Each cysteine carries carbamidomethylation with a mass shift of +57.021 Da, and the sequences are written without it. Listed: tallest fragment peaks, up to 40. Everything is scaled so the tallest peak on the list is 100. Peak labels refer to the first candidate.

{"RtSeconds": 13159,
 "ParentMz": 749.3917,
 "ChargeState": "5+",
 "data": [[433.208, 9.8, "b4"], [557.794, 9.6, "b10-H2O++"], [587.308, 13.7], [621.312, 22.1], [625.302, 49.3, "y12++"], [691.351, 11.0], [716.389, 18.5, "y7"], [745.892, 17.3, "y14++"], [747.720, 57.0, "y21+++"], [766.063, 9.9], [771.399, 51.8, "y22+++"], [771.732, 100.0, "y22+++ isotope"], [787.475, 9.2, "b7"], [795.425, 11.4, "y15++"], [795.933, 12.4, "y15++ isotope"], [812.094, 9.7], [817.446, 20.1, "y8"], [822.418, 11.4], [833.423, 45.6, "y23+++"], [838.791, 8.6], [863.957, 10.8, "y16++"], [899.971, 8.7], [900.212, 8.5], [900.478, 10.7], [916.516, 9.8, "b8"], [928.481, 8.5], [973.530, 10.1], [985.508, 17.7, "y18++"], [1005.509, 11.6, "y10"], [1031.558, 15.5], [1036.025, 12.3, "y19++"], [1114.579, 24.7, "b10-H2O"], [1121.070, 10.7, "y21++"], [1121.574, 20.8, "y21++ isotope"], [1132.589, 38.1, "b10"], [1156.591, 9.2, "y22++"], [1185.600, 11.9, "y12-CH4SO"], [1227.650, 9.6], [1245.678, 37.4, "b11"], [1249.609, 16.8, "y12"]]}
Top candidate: FGLDLKLEDTLWAGLTDQHVKLPM[+15.9949]GMTAENLAAK
Conf.: probable, 90%
Other contenders: FGLDLKLEDTLWAGLTDQHVKLPMGM[+15.9949]TAENLAAK [outside chance, 5%]
The doubt is over which residue is modified.
Calculated mass: 3741.9110 Da | Mass error: +3.0 ppm | Bonds covered: 16 of 33 | Taxon: Mus musculus | Precursor neutral mass: 3741.922 Da

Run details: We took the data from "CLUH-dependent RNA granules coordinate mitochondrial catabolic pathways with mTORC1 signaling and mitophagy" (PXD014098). Sampled organism(s): Mus musculus. Sample details: material: primary hepatocytes; genotype: liver-specific Cluh knockout. The digest was prepared with trypsin. Mass spectrometer Q Exactive, fragmentation HCD.